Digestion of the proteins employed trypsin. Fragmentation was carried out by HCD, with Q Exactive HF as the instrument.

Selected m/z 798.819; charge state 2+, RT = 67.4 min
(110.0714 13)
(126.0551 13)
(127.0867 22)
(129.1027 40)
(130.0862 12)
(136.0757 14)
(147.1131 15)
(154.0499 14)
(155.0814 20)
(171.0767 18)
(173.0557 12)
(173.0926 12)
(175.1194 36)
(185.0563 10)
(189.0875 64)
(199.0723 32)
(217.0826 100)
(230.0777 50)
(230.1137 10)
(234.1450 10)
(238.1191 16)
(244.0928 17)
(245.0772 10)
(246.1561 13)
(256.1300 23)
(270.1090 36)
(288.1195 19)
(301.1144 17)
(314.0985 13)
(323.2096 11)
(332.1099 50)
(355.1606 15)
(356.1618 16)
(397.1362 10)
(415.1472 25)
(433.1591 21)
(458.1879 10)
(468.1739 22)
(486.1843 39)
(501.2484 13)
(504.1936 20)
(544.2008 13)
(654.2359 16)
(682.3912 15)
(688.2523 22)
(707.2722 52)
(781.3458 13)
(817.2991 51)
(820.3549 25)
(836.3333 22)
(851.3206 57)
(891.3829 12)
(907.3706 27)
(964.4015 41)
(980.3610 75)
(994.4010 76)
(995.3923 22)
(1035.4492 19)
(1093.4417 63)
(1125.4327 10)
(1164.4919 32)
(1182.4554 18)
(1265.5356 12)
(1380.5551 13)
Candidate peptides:
1. SEDTALYYC[+305.0682]AR | low
2. SEDTAIYYC[+305.0682]AR | low
Precursor neutral mass: 1595.623 Da
What each peak is (first sequence):
  136.0757 Imm-Y
  155.0814 internal-TA-18
  173.0926 internal-TA
  175.1194 y1
  189.0875 a2
  199.0723 b2-18
  217.0826 b2
  245.0772 internal-ED
  246.1561 y2
  270.1090 internal-DTA-18
  288.1195 internal-DTA
  314.0985 b3-18
  332.1099 b3
  415.1472 b4-18
  433.1591 b4
  486.1843 b5-18
  504.1936 b5
  654.2359 y3
  817.2991 y4
  980.3610 y5
  1093.4417 y6
  1164.4919 y7
  1265.5356 y8
  1380.5551 y9